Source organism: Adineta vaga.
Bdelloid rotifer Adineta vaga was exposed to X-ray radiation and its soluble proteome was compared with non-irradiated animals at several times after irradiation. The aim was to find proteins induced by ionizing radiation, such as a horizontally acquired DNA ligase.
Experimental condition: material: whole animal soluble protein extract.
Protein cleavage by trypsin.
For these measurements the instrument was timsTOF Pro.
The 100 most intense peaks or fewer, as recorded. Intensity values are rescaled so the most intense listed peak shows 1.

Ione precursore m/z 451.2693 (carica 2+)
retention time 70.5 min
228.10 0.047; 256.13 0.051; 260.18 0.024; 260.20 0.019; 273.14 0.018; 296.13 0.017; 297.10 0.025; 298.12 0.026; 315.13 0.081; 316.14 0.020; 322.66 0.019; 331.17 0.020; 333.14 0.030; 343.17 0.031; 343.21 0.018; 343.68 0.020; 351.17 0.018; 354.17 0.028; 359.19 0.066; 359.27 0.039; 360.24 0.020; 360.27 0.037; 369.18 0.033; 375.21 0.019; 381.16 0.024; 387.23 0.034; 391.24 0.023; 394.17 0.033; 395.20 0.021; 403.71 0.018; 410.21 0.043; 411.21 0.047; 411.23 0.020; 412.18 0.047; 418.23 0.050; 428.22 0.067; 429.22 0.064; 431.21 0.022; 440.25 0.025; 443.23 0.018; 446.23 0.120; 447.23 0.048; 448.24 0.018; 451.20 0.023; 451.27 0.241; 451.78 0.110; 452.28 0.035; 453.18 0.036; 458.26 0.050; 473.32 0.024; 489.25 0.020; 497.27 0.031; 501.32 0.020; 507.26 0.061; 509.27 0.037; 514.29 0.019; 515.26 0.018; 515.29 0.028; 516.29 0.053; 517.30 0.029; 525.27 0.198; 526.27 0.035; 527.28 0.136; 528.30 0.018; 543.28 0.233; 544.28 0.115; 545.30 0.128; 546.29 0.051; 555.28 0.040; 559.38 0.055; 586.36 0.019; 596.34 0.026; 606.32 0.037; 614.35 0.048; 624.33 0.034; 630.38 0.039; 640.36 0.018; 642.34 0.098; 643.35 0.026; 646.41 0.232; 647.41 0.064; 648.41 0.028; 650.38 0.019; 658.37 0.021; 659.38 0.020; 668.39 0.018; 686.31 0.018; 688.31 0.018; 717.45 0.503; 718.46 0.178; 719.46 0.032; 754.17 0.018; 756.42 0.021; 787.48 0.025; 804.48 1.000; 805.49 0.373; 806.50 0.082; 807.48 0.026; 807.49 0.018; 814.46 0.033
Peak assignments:
y2+ +IK	260.20
y3+ +V	359.27
y5+ +SL	559.38
y6+ +S	646.41
y7+ +A	717.45
y8+ +S	804.48
b3+ +PSA	256.13
b6+ +SSL	543.28
b7+ +V	642.34
b5-H2O+	412.18
b6-H2O+	525.27
b7-H2O+	624.33
a6+	515.29
a7+	614.35
p++	451.27
internal SASS	333.14
internal ASSL	359.19
p++ 13C	451.78
p++ 13C2	452.28
b6+ 13C	544.28
y6+ 13C	647.41
y6+ 13C2	648.41
y7+ 13C	718.46
y7+ 13C2	719.46
y8+ 13C	805.49
y8+ 13C2	806.50
y8+ 13C3	807.49
Best match: PSASSLVIK (0.99)
Mods: none | Molecular formula: C40H72N10O13 | Bond coverage: 6 of 8 | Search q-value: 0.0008 | Precursor neutral mass: 900.524 Da | Residues the ladder does not order: S5-L6, I8-K9